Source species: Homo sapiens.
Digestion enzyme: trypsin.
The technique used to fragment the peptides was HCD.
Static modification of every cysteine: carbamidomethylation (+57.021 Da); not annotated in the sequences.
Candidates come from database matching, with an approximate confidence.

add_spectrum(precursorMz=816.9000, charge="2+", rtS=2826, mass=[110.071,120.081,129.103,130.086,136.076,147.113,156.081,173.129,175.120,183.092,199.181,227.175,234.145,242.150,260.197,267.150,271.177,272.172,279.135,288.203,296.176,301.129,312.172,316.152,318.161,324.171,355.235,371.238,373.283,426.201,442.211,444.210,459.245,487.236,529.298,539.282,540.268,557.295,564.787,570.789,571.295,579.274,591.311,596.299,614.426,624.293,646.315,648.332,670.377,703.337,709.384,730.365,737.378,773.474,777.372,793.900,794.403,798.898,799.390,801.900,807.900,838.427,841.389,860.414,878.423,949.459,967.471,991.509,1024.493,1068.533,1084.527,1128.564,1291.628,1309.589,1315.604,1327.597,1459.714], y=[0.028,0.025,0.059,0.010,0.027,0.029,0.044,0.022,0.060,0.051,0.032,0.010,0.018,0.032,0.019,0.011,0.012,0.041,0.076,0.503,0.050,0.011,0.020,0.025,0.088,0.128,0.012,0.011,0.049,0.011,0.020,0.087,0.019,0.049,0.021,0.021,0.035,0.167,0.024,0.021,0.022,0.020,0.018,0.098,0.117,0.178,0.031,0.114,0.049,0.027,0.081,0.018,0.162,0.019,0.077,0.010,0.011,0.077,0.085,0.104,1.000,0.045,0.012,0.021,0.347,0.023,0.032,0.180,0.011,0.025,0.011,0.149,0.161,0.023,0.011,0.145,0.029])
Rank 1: [Acetyl]-WIYHLTEGSTDLR
Estimated confidence: good
Monoisotopic mass: 1631.7944 Da
Share of listed intensity explained: 64%
Taxon: Homo sapiens
Observed mass: 1631.785 Da
Order not shown by the fragments: W1-I2, S9-D11
What each peak is:
m/z 175.120: y1
m/z 288.203: y2
m/z 591.311: y5
m/z 648.332: y6
m/z 777.372: y7
m/z 878.423: y8
m/z 991.509: y9
m/z 1128.564: y10
m/z 564.787: y10++
m/z 1291.628: y11
m/z 646.315: y11++
m/z 271.177: y2-NH3
m/z 860.414: y8-H2O
m/z 324.171: b2-H2O
m/z 487.236: b3-H2O
m/z 624.293: b4-H2O
m/z 737.378: b5-H2O
m/z 838.427: b6-H2O
m/z 967.471: b7-H2O
m/z 1024.493: b8-H2O
m/z 1327.597: b11-H2O
m/z 807.900: parent-H2O++
m/z 301.129: int(YH)
m/z 110.071: imm(H)
m/z 136.076: imm(Y)